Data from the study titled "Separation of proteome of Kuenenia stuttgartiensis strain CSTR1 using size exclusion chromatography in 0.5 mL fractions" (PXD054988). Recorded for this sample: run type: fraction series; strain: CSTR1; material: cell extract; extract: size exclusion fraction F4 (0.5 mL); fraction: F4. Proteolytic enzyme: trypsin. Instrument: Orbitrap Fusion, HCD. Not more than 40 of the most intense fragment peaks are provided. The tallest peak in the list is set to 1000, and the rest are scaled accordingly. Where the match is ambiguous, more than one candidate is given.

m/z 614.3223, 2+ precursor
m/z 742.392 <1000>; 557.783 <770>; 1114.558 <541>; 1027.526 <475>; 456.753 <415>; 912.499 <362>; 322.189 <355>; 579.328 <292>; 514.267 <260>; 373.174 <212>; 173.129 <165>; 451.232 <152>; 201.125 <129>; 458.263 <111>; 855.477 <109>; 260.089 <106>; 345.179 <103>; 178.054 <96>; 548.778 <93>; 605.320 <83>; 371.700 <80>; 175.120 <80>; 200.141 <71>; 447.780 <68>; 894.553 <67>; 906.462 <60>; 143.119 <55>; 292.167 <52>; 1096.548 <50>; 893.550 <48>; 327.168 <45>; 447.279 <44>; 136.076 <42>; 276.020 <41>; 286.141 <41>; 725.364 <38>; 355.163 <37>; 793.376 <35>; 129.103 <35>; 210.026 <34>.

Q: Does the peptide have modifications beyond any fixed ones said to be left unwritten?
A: No.

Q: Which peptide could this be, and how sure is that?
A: ISDGIYKEFR, confident, 99%

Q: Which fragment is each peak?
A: 175.120 y1, 322.189 y2, 451.232 y3, 579.328 y4, 742.392 y5, 371.700 y5++, 855.477 y6, 912.499 y7, 456.753 y7++, 1027.526 y8, 514.267 y8++, 1114.558 y9, 557.783 y9++, 201.125 b2, 373.174 b4, 906.462 b8, 725.364 y5-NH3, 1096.548 y9-H2O, 548.778 y9-H2O++, 355.163 b4-H2O, 173.129 a2, 345.179 a4, 605.320 parent-H2O++, 260.089 internal SDG, 286.141 internal DGI, 292.167 internal YK, 136.076 immonium Y